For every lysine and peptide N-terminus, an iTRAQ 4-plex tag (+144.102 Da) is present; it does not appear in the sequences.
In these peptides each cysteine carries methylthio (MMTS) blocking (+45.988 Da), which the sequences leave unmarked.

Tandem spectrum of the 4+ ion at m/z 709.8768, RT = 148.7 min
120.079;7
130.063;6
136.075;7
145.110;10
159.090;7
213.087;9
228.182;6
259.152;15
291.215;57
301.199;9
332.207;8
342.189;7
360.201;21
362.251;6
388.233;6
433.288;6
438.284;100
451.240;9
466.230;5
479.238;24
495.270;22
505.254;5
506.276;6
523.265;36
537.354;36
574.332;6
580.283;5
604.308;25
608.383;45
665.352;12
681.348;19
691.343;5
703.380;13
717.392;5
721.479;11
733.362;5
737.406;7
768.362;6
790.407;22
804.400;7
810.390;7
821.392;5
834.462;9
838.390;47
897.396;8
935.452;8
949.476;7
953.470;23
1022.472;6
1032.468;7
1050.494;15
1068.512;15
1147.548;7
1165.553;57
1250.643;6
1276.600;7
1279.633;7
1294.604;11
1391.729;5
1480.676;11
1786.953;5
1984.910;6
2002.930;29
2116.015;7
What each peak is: 120.08 [imm. F], 136.08 [imm. Y], 145.11 [intact tag], 159.09 [imm. W], 213.09 [internal PD], 259.15 [b1], 291.22 [y1], 332.21 [a2], 342.19 [b2-H2O], 360.20 [b2], 388.23 [internal KD], 438.28 [y2], 495.27 [a3], 505.25 [b3-H2O], 523.27 [b3], 537.35 [y3], 574.33 [y9-H2O^2], 604.31 [internal KDTD], 608.38 [y4], 721.48 [y5], 810.39 [a5], 838.39 [b5], 1032.47 [b7-H2O], 1984.91 [b14-H2O], 2002.93 [b14], 2116.02 [b15]
Top hit: NTYWEPDYSVKDTDILAVFK [99%]
Mods: only the fixed ones
Chemical formula: C124[13C]9H198N27[15N]3O38
Calculated mass: 2835.4696 Da
Cleavages seen: 10 of 19

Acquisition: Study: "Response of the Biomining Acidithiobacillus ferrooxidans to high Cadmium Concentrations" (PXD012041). Origin (species): Acidithiobacillus ferrooxidans ATCC 53993. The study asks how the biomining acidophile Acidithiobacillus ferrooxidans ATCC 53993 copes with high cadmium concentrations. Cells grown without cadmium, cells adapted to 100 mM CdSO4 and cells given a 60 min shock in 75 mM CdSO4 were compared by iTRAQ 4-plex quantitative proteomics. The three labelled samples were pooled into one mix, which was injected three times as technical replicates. Proteolysis: trypsin. The peptides were measured on TripleTOF 5600.